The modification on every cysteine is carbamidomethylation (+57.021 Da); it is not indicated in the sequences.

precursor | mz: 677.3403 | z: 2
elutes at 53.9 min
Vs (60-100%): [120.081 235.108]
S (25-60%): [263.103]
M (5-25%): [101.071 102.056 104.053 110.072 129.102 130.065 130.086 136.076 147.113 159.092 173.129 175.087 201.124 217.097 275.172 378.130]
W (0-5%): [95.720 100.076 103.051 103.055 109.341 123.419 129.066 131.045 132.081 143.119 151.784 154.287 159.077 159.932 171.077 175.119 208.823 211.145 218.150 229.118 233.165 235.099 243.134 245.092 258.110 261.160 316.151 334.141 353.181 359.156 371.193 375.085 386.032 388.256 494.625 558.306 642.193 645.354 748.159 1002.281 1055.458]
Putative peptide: DFDAFLEQLGAK, probability 99%
Modified residues: none
Backbone bonds with an ion: 7 of 11
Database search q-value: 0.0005
Source protein: Sulfite reductase [NADPH] flavoprotein alpha-component (cysJ, A0ABD4QYL5)
Species: Vibrio anguillarum
Observed mass: 1352.666 Da
Residues whose order the peaks leave open: D1-F2, A4-L6, E7-Q8
Matched peaks: 101.071: Q immonium, 102.056: E immonium, 120.081: F immonium, 129.066: int(GA), 129.102: y1-H2O, 130.086: y1-NH3, 147.113: y1, 201.124: y2-NH3, 218.150: y2, 233.165: int(FL-CO), 235.108: a2, 243.134: int(LE), 245.092: b2-H2O, 258.110: int(EQ), 261.160: int(FL), 263.103: b2, 275.172: y3, 334.141: int(FDA), 353.181: int(LEQ-H2O), 371.193: int(LEQ), 378.130: b3, 388.256: y4, 645.354: y6

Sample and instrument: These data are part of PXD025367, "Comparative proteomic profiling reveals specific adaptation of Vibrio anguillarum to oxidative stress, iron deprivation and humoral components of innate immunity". Species of origin: Vibrio anguillarum. Proteins were proteolysed with trypsin. Instrument: Q Exactive, HCD.